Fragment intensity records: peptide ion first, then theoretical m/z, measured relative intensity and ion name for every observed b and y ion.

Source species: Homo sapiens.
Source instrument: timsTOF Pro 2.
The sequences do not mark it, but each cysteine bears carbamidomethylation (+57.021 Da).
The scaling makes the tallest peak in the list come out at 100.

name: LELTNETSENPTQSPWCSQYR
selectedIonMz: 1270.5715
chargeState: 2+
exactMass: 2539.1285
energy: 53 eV
peak_list:
  243.134: 85  # b2
  466.241: 56  # y3
  553.273: 36  # y4
  571.309: 30  # b5
  700.351: 57  # b6
  713.304: 93  # y5
  801.399: 50  # b7
  899.383: 53  # y6
  996.436: 100  # y7
  1017.474: 67  # b9
  1083.468: 72  # y8
  1131.516: 60  # b10
  1211.526: 90  # y9
  1228.569: 36  # b11
  1312.574: 39  # y10
  1409.627: 74  # y11
  1457.675: 34  # b13
  1544.708: 91  # b14

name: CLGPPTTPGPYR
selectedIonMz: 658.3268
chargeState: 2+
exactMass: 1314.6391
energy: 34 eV
peak_list:
  338.182: 84  # y2
  589.309: 43  # y5
  690.357: 5  # y6
  727.344: 34  # b7
  791.405: 40  # y7
  888.457: 57  # y8
  985.510: 46  # y9
  1042.532: 100  # y10

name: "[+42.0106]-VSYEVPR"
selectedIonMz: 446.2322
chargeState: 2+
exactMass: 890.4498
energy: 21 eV
peak_list:
  229.118: 14  # b2
  371.240: 30  # y3
  392.182: 13  # b3
  500.283: 29  # y4
  521.224: 10  # b4
  663.346: 100  # y5
  717.345: 11  # b6

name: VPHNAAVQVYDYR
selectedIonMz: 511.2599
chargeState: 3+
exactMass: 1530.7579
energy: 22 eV
peak_list:
  260.137: 31  # b5(2+)
  295.656: 22  # b6(2+)
  338.182: 26  # y2
  345.190: 45  # b7(2+)
  358.174: 30  # y5(2+)
  409.219: 62  # b8(2+)
  422.203: 29  # y6(2+)
  448.230: 20  # b4
  453.209: 26  # y3
  458.754: 40  # b9(2+)
  519.267: 33  # b5
  590.305: 46  # b6
  599.796: 8  # y10(2+)
  616.273: 48  # y4
  668.326: 28  # y11(2+)
  689.373: 62  # b7
  715.341: 100  # y5
  817.432: 31  # b8
  843.400: 15  # y6
  916.500: 21  # b9

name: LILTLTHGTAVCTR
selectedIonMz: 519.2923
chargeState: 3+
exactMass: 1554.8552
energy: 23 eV
peak_list:
  227.175: 12  # b2
  340.259: 7  # b3
  436.197: 5  # y3
  451.219: 12  # y8(2+)
  501.743: 22  # y9(2+)
  535.266: 7  # y4
  554.391: 7  # b5
  558.285: 16  # y10(2+)
  606.303: 9  # y5
  608.809: 26  # y11(2+)
  665.351: 100  # y12(2+)
  707.350: 9  # y6
  721.893: 15  # y13(2+)
  764.372: 13  # y7
  901.431: 15  # y8
  950.567: 8  # b9
  1002.479: 11  # y9
  1115.563: 6  # y10

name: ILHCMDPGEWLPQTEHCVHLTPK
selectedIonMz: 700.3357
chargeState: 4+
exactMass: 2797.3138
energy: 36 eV
peak_list:
  345.213: 99  # y3
  462.707: 100  # b8(2+)
  496.261: 84  # y8(2+)
  524.265: 49  # b4
  560.782: 27  # y9(2+)
  595.356: 56  # y5
  611.306: 89  # y10(2+)
  620.268: 50  # b10(2+)
  675.335: 74  # y11(2+)
  694.425: 48  # y6
  723.862: 57  # y12(2+)
  770.332: 47  # b6
  854.455: 80  # y7
  873.443: 52  # y14(2+)
  904.411: 28  # b15(2+)
  924.407: 97  # b8
  991.514: 58  # y8
  1053.449: 39  # b9
  1102.490: 11  # b18(2+)
  1120.557: 53  # y9
  1221.604: 36  # y10
  1239.529: 54  # b10
  1446.716: 22  # y12

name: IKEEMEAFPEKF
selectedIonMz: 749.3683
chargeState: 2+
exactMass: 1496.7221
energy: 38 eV
peak_list:
  294.181: 22  # y2
  371.229: 48  # b3
  423.224: 35  # y3
  500.271: 28  # b4
  520.277: 100  # y4
  631.312: 65  # b5
  667.345: 33  # y5
  738.382: 50  # y6
  760.355: 28  # b6
  831.392: 23  # b7
  867.425: 30  # y7
  978.460: 61  # b8
  998.465: 54  # y8
  1127.508: 29  # y9
  1204.555: 59  # b10
  1256.550: 44  # y10

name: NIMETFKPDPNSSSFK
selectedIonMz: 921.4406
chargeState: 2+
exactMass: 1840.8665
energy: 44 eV
peak_list:
  294.181: 68  # y2
  359.175: 78  # b3
  488.217: 39  # b4
  736.333: 32  # b6
  766.373: 31  # y7
  864.428: 38  # b7
  978.453: 57  # y9
  1076.508: 77  # b9
  1106.548: 87  # y10
  1253.616: 100  # y11

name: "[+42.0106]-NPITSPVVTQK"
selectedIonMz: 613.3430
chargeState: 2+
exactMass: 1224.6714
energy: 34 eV
peak_list:
  367.198: 38  # b3
  376.219: 42  # y3
  468.245: 43  # b4
  475.287: 21  # y4
  751.398: 22  # b7
  758.441: 100  # y7
  850.467: 28  # b8
  859.488: 19  # y8

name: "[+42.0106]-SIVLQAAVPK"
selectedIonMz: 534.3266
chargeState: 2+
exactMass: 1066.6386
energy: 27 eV
peak_list:
  243.134: 42  # b2
  342.202: 69  # b3
  343.234: 37  # y3
  414.271: 59  # y4
  485.308: 55  # y5
  583.345: 22  # b5
  654.382: 21  # b6
  726.451: 100  # y7
  921.540: 19  # b9

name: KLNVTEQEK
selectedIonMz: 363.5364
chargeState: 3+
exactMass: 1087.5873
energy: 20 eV
peak_list:
  276.155: 44  # y2
  356.229: 88  # b3
  404.214: 100  # y3
  455.298: 83  # b4
  471.748: 98  # b8(2+)
  533.257: 93  # y4
  556.345: 79  # b5
  634.304: 99  # y5
  685.388: 58  # b6
  733.373: 98  # y6

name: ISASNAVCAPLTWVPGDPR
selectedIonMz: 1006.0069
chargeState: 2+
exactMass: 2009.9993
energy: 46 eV
peak_list:
  272.172: 90  # y2
  444.220: 100  # y4
  473.235: 26  # b5
  541.273: 73  # y5
  544.273: 49  # b6
  640.341: 93  # y6
  643.341: 93  # b7
  803.372: 31  # b8
  826.421: 65  # y7
  874.409: 32  # b9
  927.468: 34  # y8
  1137.605: 48  # y10
  1208.642: 72  # y11
  1368.673: 65  # y12
  1371.673: 47  # b13

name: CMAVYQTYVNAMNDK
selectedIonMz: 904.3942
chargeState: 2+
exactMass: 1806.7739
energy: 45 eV
peak_list:
  363.116: 82  # b3
  462.184: 80  # b4
  507.223: 92  # y4
  578.260: 83  # y5
  625.247: 65  # b5
  692.303: 40  # y6
  791.372: 47  # y7
  854.354: 100  # b7
  954.435: 54  # y8
  1055.483: 74  # y9

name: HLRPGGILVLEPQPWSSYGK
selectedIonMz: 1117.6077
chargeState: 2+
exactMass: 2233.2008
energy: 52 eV
peak_list:
  454.230: 52  # y4
  541.262: 32  # y5
  731.431: 35  # b7
  824.394: 66  # y7
  844.515: 64  # b8
  943.584: 43  # b9
  1049.505: 73  # y9
  1056.668: 54  # b10
  1178.548: 32  # y10
  1185.710: 17  # b11
  1291.632: 100  # y11
  1410.822: 58  # b13